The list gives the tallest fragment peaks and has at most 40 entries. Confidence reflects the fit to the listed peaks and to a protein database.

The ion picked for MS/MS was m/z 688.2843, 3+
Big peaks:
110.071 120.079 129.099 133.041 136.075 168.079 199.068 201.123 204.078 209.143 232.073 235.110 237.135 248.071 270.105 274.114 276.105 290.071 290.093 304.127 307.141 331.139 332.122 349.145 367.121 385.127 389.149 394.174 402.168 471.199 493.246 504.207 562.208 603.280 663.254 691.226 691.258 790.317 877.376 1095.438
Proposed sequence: QGYAC(cam)EVC(cam)AFSC(cam)HVSC(cam)K
Probability: 0.90
Could also be: none found
Modifications: carbamidomethylation on C5, carbamidomethylation on C8, carbamidomethylation on C12 and carbamidomethylation on C16 | Formula: C84H127N25O28S4 | Monoisotopic mass: 2061.8165 Da | Precursor mass error: +7.0 ppm | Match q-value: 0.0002 | Protein: Serine/threonine-protein kinase MRCK beta (Cdc42bpb, Q7TT50) | Protein positions: 1053-1069 | Taxon: Mus musculus | Stretches of unproven order: Q1-Y3, A4-F10, S11-H13, C16-K17
Ions assigned: {"136.075": "immonium Y", "332.122": "b3-NH3", "394.174": "y3", "133.041": "immonium C(cam)", "232.073": "int AC(cam)", "385.127": "int SC(cam)H", "691.258": "b6-H2O", "120.079": "immonium F", "110.071": "immonium H", "168.079": "b2-H2O", "331.139": "b3-H2O", "562.208": "b5-H2O", "790.317": "b7-H2O", "389.149": "int C(cam)EV", "307.141": "y2", "349.145": "b3", "877.376": "y7", "493.246": "y4", "504.207": "y8-NH3++", "248.071": "int SC(cam)", "237.135": "int HV", "204.078": "int AC(cam)-CO"}

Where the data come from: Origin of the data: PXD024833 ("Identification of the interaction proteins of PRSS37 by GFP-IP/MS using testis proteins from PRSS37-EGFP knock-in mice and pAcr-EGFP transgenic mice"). The biological source of the sample is Mus musculus. The sample: material: testis; genotype: pAcr-EGFP transgenic; extract: anti-GFP immunoprecipitation. Proteolysis: trypsin. Instrument of acquisition: TripleTOF 5600.